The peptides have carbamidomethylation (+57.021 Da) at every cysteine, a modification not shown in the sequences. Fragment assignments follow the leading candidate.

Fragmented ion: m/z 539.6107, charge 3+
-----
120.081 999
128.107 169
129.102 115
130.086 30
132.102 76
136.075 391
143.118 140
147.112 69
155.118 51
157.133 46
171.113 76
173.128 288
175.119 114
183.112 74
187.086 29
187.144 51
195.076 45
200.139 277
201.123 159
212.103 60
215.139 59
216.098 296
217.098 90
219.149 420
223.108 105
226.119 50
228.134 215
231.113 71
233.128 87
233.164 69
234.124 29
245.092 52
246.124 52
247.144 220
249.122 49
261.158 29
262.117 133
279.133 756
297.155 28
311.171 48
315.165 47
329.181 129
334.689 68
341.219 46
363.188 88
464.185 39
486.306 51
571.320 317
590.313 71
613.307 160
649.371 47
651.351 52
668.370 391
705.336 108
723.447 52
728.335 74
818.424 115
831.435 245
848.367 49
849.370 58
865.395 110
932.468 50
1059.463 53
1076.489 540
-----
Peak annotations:
- 175.119: y1
- 613.307: y4
- 728.335: y5
- 865.395: y6
- 1076.489: y8
- 201.123: b2
- 315.165: b3
- 848.367: y6-NH3
- 1059.463: y8-NH3
- 183.112: b2-H2O
- 297.155: b3-H2O
- 173.128: a2
- 311.171: int TNL-H2O
- 329.181: int TNL
- 341.219: int NLI
- 464.185: int PNHD
- 120.081: imm F
- 136.075: imm Y
Potential peptides:
1. VTNLIPNHDYQFR [99%]
Mods: none
Calculated mass: 1615.8107 Da
Share of listed intensity explained: 37%
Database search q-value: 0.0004
From protein: Titin isoform X1 (ttn.2, A0AC58GHF7)
Position in protein: 17150-17162
Order not fixed by the main ion series: V1-T2, P6-N7, Y10-F12

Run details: This sample is of Danio rerio origin. Sample conditions: material: whole larvae; time: 6 days post fertilization. Proteins were proteolysed with trypsin. MS/MS acquired on Q Exactive.